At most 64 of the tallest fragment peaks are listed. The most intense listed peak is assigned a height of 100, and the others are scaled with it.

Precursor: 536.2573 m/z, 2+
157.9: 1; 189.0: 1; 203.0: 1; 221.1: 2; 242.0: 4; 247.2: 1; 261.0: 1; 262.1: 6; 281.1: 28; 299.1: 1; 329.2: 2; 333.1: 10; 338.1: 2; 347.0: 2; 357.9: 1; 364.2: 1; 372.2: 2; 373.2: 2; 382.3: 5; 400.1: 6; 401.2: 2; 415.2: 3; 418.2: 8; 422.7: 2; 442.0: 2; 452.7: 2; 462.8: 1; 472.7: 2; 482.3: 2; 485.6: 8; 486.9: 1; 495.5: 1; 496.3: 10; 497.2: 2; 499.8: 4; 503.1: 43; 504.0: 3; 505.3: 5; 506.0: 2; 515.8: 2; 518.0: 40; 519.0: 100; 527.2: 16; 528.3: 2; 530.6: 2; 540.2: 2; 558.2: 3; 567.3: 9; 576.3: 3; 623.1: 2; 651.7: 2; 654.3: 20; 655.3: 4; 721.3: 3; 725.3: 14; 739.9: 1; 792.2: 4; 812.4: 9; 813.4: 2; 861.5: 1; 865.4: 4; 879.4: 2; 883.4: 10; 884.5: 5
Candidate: TSASASAYASR
How sure: almost certain
Theoretical neutral mass: 1070.4993 Da
Intensity explained: 34%
Cleavages seen: 8 of 10
Cleavage: one end was not made by the enzyme
Residues whose order the peaks leave open: T1-S2, S10-R11
Identified fragments:
242.0  b3-H2O
262.1  y2
333.1  y3
347.0  b4
400.1  b5-H2O
418.2  b5
496.3  y4
497.2  y4 13C
505.3  b6
527.2  prec-H2O 2+
558.2  b7-H2O
567.3  y5
576.3  b7
654.3  y6
655.3  y6 13C
721.3  b8-H2O
725.3  y7
812.4  y8
813.4  y8 13C
865.4  y9-H2O
883.4  y9
884.5  y9 13C

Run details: Species: Cutibacterium granulosum DSM 20700. Digest: trypsin. MS2 spectra: CID, acquired on Orbitrap Fusion Lumos. MS2 resolution: low (0.5 m/z tolerance).